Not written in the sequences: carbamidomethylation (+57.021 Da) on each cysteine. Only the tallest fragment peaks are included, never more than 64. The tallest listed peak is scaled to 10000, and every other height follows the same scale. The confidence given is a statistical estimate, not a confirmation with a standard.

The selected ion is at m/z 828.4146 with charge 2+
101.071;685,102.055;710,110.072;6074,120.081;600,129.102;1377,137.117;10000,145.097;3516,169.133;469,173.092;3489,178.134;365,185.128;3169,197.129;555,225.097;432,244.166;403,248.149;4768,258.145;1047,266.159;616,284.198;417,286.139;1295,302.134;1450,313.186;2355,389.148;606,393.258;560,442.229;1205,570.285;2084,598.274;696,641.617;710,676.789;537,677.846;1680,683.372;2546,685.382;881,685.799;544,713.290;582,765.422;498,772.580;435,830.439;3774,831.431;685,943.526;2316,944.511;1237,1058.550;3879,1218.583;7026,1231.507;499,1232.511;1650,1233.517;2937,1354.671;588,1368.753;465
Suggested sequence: TAEK(+8.01)CDLFIQEGAR(+10.01)
How sure: secure, 99%
Other possibilities: none
Precursor error: +2.6 ppm; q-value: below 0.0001; Source protein: Cytokine-like nuclear factor N-PAC (GLYR1, Q49A26); Precursor neutral mass: 1654.815 Da; Stretches of unproven order: T1-A2, G12-A13
Interpreted peaks: y1 (185.128), y3 (313.186), y4 (442.229), y5 (570.285), y6 (683.372), y7 (830.439), y8 (943.526), y9 (1058.550), y10 (1218.583), y11^2+ (677.846), b2 (173.092), b3 (302.134), b5 (598.274), a2 (145.097), int. EK(+8.01)-H2O (248.149), int. EK(+8.01) (266.159), int. CDL (389.148), imm Q (101.071), imm E (102.055), imm F (120.081)

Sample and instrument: Species of origin: Homo sapiens. Digestion: trypsin. Tandem mass spectra were obtained on Q Exactive by means of HCD fragmentation.